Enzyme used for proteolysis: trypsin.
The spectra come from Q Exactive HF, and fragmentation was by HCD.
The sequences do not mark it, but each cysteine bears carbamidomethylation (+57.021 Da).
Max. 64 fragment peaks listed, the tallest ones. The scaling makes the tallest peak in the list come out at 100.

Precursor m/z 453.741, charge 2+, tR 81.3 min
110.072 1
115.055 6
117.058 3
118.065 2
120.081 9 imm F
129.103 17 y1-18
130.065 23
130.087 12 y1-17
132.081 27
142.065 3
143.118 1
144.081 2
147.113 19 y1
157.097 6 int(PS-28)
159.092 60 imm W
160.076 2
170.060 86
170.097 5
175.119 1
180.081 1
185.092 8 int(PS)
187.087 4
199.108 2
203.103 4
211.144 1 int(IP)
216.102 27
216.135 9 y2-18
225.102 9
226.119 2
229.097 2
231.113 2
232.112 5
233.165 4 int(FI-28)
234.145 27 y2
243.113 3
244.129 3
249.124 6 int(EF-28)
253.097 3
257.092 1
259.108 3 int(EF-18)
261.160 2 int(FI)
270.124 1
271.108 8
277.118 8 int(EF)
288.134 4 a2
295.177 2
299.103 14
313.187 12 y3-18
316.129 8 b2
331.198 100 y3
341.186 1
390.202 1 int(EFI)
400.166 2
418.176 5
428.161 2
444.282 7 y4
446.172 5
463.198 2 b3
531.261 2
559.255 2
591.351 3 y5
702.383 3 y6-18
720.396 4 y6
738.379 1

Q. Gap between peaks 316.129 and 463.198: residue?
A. It works out to 147.069, which fits phenylalanine (F) (residue mass 147.068).

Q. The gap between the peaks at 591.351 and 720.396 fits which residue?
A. They sit 129.045 apart, and that matches glutamate (E) (residue mass 129.043).

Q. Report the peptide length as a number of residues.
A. Residues: 7.

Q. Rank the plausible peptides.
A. WEFIPSK
Probability: 99%

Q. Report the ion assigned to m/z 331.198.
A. At m/z 331.198 the ion is y3, which denotes the last 3 residues (PSK), charge 1+.

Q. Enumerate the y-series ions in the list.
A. y1, y2, y3, y4, y5 and y6.